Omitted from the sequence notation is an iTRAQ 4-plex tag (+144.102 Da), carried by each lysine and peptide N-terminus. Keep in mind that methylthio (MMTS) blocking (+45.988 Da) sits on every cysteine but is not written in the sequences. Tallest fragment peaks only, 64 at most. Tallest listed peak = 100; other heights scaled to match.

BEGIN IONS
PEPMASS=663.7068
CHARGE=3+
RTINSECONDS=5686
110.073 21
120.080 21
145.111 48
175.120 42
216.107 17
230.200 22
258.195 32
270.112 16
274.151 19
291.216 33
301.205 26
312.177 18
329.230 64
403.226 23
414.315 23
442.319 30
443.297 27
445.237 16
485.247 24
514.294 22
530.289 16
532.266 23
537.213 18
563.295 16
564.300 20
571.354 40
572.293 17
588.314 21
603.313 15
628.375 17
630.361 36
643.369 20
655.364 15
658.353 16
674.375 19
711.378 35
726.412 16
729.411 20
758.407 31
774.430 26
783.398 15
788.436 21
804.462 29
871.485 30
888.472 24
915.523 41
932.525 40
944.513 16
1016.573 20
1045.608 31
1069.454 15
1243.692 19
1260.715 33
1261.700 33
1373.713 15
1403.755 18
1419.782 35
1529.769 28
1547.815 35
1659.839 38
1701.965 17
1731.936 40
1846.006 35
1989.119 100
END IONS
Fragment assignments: 175.120 is y1, 403.226 is y3, 532.266 is y4, 804.462 is y5, 932.525 is y6, 1045.608 is y7, 1260.715 is y9, 1547.815 is y12, 1731.936 is y14, 258.195 is b1, 329.230 is b2, 442.319 is b3, 571.354 is b4, 628.375 is b5, 944.513 is b8, 1243.692 is y9-NH3, 230.200 is a1, 414.315 is a3, 1989.119 is prec
Candidate: LAIEGTSQIQKELDR - 0.99
Modified residues: only the fixed ones; Molecular formula: C80[13C]6H149N23[15N]2O28; Calculated mass: 1988.1146 Da; Error: -8.0 ppm; Cleavages seen: 12 of 14; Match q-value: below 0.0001; Taxon: Acidithiobacillus ferrooxidans; Measured neutral mass: 1988.099 Da; Order not shown by the fragments: S7-Q8, L13-D14

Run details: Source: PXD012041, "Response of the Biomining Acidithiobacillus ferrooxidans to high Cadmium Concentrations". Origin (species): Acidithiobacillus ferrooxidans ATCC 53993. Recorded for this sample: strain: ATCC 53993; material: cells; itraq mix: control (114), adapted to 100 mM CdSO4 (115), 60 min shock in 75 mM CdSO4 (116). Proteins were proteolysed with trypsin. The mass spectrometer used for acquisition was TripleTOF 5600.